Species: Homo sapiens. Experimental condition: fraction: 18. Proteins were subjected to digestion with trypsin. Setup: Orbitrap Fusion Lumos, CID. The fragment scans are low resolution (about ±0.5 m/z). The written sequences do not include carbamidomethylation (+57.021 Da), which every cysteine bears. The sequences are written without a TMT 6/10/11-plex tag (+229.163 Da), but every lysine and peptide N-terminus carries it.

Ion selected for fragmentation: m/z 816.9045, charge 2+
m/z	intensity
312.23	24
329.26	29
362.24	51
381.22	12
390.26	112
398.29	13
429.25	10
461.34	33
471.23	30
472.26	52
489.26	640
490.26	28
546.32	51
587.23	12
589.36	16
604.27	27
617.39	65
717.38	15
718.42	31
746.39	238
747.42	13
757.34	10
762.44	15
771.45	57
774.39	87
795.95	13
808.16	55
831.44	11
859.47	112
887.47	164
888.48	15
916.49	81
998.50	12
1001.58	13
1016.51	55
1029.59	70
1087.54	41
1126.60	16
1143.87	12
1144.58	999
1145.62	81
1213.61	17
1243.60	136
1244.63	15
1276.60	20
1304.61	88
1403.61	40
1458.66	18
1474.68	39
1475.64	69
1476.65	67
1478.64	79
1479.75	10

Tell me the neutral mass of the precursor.
Using (m/z − 1.00728) × 2, the mass is 1631.794 Da.

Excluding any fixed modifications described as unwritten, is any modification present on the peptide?
No, none.

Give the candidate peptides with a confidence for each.
CVGAELGLDCPGR
Match confidence: very high, 99%

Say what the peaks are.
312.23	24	y3-NH3
329.26	29	y3
362.24	51	a1
381.22	12	?
390.26	112	b1
398.29	13	?
429.25	10	?
461.34	33	a2
471.23	30	?
472.26	52	?
489.26	640	y4 or b2
490.26	28	?
546.32	51	b3
587.23	12	?
589.36	16	?
604.27	27	y5
617.39	65	b4
717.38	15	?
718.42	31	a5
746.39	238	b5
747.42	13	b5 isotope
757.34	10	?
762.44	15	?
771.45	57	?
774.39	87	y7
795.95	13	?
808.16	55	parent-H2O++
831.44	11	?
859.47	112	b6
887.47	164	y8
888.48	15	?
916.49	81	b7
998.50	12	y9-H2O
1001.58	13	?
1016.51	55	y9
1029.59	70	b8
1087.54	41	y10
1126.60	16	?
1143.87	12	?
1144.58	999	y11
1145.62	81	y11 isotope
1213.61	17	?
1243.60	136	y12
1244.63	15	y12 isotope
1276.60	20	a10
1304.61	88	b10
1403.61	40	?
1458.66	18	?
1474.68	39	?
1475.64	69	?
1476.65	67	?
1478.64	79	?
1479.75	10	?

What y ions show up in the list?
y3, y5, y7, y8, y9, y10, y11 and y12.